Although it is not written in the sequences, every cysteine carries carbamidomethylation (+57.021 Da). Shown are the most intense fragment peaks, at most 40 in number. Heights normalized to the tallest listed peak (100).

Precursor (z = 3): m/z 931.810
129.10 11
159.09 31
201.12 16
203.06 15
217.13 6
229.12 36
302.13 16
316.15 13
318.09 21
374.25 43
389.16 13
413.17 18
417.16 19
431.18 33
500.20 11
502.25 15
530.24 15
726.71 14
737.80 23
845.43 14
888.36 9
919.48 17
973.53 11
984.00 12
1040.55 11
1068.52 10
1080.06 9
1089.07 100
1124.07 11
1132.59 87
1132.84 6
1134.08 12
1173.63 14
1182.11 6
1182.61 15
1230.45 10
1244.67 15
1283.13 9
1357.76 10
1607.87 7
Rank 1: LDSDVSPLETESYLASLKENIDARK (99%)
Chemical formula: C120H197N31O45
Calculated monoisotopic mass: 2792.4080 Da
Intensity explained: 83%
Bonds covered: 14 of 24
Neutral mass: 2792.408 Da
Matched peaks: 1089.07: y19++; 1132.59: y20++; 374.25: y3+; 229.12: b2+; 431.18: b4+; 318.09: internal-DSD; 417.16: internal-DSDV; 413.17: b4-H2O+; 919.48: y16++; 201.12: a2+; 302.13: internal-SDV; 530.24: b5+; 502.25: a5+; 1182.61: y21++ isotope; 203.06: internal-DS; 1244.67: y11+; 1173.63: y21-NH3++; 845.43: y7+; 389.16: internal-SDVS; 316.15: b3+; 984.00: y17++; 1124.07: y20-NH3++; 129.10: y1-H2O+; 973.53: y8+; 1040.55: y18++; 1357.76: y12+; 1283.13: y23++; 1080.06: y19-H2O++; 1607.87: y14+; 1182.11: y21++

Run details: Sample species: Homo sapiens. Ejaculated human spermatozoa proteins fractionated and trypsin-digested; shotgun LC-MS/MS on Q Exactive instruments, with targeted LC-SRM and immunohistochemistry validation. Sample conditions: material: ejaculated spermatozoa. Peptides were generated by digestion with trypsin. Method used for fragmentation: HCD.